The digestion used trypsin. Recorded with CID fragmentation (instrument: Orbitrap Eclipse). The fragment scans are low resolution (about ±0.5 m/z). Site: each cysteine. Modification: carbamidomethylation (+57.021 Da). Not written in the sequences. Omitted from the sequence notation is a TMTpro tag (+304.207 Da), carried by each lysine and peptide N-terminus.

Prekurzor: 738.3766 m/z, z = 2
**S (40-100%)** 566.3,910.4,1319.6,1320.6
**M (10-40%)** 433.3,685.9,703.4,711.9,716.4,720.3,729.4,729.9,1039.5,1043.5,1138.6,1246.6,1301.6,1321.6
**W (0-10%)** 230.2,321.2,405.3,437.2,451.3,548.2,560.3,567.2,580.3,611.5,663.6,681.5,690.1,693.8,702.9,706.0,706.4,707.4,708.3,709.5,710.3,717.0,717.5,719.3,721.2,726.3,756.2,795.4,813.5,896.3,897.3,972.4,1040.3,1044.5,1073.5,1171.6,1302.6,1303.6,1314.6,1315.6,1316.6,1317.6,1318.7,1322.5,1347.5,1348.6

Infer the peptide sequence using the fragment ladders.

The neutral mass calculated from the precursor m/z 738.3766 and charge 2+ is 1474.739 Da.

The y-ion series, read from the C-terminus, with a start of 19.018 (water plus a proton):
y 437.2: +418.2 = residues not identified by this step
y 566.3: +129.1 = E
y 1043.5: +477.2 = residues not identified by this step
Gap from the last y ion to MH+: 432.2 = Q with the terminal +304.21

b series from the N-terminal end, starting value H+ (1.007):
b1 433.3: +432.3 = Q with the terminal +304.21
b2 580.3: +147.0 = F
b3 681.5: +101.2 = T
b5 910.4: +228.9 = maybe D + N, or Q + T; order not shown
b6 1039.5: +129.1 = E
b7 1138.6: +99.1 = V
b8 1301.6: +163.0 = Y
Interval from the last b ion to the full peptide (MH+ less H2O): 156.1 = R

Combined: QFT<228.9>EVYR. These steps give only the mass of each gap.

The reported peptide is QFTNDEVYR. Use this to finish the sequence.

228.9: ND, 229.070 by calculation
The whole peptide comes to 1474.738 Da, against 1474.739 measured.

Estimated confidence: 99%
Matched peaks: y3 (437.2), y4 (566.3), y8 (1043.5), b1 (433.3), b2 (580.3), b3 (681.5), b5 (910.4), b6 (1039.5), b7 (1138.6), b8 (1301.6), y2-17 (321.2), y4-18 (548.2), a1 (405.3), precursor-18^2 (729.4), y4 13C (567.2), b6 13C (1040.3), y8 13C (1044.5), b8 13C (1302.6)